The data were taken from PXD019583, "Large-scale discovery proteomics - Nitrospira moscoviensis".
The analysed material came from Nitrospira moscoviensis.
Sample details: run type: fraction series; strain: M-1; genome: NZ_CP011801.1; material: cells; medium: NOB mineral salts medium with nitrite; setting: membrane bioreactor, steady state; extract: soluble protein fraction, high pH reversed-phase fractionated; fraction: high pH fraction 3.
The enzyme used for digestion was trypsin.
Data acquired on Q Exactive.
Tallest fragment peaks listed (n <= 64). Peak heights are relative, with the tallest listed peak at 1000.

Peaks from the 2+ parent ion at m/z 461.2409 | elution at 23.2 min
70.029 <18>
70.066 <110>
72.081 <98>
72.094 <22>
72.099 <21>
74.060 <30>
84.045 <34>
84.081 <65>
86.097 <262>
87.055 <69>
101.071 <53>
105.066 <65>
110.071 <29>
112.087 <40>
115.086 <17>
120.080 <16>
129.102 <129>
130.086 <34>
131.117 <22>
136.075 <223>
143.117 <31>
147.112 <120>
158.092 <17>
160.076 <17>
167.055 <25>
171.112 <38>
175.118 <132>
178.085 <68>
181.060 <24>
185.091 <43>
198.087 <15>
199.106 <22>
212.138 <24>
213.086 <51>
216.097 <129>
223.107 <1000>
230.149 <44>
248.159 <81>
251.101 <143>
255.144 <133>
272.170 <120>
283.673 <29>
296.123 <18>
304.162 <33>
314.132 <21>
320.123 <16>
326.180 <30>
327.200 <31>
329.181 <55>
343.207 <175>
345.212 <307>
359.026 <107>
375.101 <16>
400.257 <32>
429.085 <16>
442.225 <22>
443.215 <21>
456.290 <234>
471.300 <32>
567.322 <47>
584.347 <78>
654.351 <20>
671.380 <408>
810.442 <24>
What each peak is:
175.118: y1 +R
272.170: y2 +P
343.207: y3 +A
456.290: y4 +L
584.347: y5 +Q
671.380: y6 +S
251.101: b2 +SY
158.092: y1-NH3
255.144: y2-NH3
326.180: y3-NH3
567.322: y5-NH3
654.351: y6-NH3
320.123: b3-H2O
223.107: a2
198.087: internal SQ-H2O
216.097: internal SQ
329.181: internal SQL
70.066: immonium P
84.045: immonium Q-NH3
86.097: immonium L/I
101.071: immonium Q
112.087: immonium R-NH3
136.075: immonium Y
Sequences that fit:
1) SYSQLAPR [firm, 99%]
Mods: none; Molecular formula: C40H64N12O13; Intensity explained: 64%; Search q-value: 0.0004; Protein: TniQ domain-containing protein (NITMOv2_0117, A0A0K2G7H6); Order taken from the database: S1-Y2